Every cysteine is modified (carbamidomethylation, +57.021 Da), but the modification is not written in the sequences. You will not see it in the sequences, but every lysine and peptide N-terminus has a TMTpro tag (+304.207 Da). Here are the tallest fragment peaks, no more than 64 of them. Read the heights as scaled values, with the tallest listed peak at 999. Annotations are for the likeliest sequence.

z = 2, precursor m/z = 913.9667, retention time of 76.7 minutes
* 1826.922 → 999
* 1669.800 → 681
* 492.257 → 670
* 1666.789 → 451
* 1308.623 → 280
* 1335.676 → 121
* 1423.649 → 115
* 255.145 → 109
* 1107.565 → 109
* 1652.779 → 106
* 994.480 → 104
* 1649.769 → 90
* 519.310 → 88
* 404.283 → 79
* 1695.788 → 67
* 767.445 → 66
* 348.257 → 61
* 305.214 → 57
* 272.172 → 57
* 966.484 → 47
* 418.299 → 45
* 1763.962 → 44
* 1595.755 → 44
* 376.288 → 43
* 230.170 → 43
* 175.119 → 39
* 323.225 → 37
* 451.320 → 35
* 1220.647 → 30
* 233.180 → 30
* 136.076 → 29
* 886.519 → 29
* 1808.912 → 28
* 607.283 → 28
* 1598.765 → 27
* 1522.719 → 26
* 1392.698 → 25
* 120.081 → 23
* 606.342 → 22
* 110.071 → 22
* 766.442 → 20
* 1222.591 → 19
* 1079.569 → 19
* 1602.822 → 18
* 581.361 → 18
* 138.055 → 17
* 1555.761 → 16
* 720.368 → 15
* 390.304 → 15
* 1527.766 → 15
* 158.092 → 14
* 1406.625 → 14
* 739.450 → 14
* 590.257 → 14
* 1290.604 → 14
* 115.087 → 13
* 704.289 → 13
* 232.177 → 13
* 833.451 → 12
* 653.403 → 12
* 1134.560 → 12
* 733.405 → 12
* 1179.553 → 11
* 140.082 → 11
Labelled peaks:
175.119 y1 +R
272.172 y2 +P
492.257 y4 +GY
607.283 y5 +D
720.368 y6 +I
833.451 y7 +L
1134.560 y10 +N[-17.0265]GF
1308.623 y12 +SS
1423.649 y13 +D
404.283 b1 +V
519.310 b2 +D
606.342 b3 +S
994.480 b7
1107.565 b8 +L
1220.647 b9 +I
1335.676 b10 +D
1392.698 b11 +G
1555.761 b12 +Y
158.092 y1-NH3
255.145 y2-NH3
590.257 y5-NH3
1290.604 y12-H2O
1406.625 y13-NH3
376.288 a1
966.484 a7
1079.569 a8
1527.766 a12
1826.922 precursor
120.081 Imm-F
136.076 Imm-Y
305.214 cleaved tag
Potential peptides:
1) VDSSN[-17.0265]GFLIDGYPR, leaning
Neutral mass: 1825.919 Da

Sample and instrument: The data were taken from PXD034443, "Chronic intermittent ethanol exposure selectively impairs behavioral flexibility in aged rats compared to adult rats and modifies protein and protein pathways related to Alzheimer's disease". The sample was taken from Rattus norvegicus. Sample details: material: hippocampus; time: aged (70 weeks old at start); tmt mix: ethanol gavage and water gavage rats; fraction: 1. Peptides were produced with trypsin as the protease. Acquisition was done on Q Exactive HF.